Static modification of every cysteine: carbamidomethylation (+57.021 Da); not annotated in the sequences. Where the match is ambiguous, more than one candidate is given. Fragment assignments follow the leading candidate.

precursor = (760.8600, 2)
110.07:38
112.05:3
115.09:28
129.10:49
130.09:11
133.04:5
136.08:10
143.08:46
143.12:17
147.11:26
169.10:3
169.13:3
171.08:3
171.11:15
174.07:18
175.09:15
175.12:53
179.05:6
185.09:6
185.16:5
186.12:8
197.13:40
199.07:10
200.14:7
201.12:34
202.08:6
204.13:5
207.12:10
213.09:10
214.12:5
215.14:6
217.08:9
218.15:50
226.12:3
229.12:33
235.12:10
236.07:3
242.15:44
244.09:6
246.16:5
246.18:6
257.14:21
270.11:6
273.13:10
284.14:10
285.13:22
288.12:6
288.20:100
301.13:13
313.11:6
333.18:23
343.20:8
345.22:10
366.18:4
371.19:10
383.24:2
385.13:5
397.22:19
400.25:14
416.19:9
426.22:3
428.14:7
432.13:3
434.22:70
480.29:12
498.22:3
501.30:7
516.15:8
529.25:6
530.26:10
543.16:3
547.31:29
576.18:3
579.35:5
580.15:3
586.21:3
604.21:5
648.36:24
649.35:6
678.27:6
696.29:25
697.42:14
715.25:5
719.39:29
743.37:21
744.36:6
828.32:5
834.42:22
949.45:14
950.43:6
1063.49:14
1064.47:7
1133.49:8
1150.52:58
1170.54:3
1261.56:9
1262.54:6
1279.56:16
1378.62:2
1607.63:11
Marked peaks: 147.11 = y1; 218.15 = y2; 333.18 = y3; 434.22 = y4; 547.31 = y5; 648.36 = y6; 719.39 = y7; 834.42 = y8; 949.45 = y9; 1063.49 = y10; 1150.52 = y11; 1279.56 = y12; 1378.62 = y13; 143.08 = b2; 242.15 = b3; 371.19 = b4; 129.10 = y1-H2O; 130.09 = y1-NH3; 200.14 = y2-H2O; 201.12 = y2-NH3; 1133.49 = y11-NH3; 1261.56 = y12-H2O; 1262.54 = y12-NH3; 1170.54 = b12-H2O; 115.09 = a2; 343.20 = a4; 270.11 = internal DAT-H2O; 288.12 = internal DAT; 432.13 = internal SNDD
Rank 1: AAVESNDDATITN(deam)AK (very high)
Mods: deamidation on N13 | Precursor error: +3.5 ppm | Share of listed intensity explained: 45% | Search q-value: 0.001 | Order taken from the database: none

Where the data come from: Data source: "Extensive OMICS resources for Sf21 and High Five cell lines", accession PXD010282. The study covers Spodoptera frugiperda and Trichoplusia ni. Proteolysis was carried out with trypsin. Charge deconvolution was applied to those fragments whose charge was readable.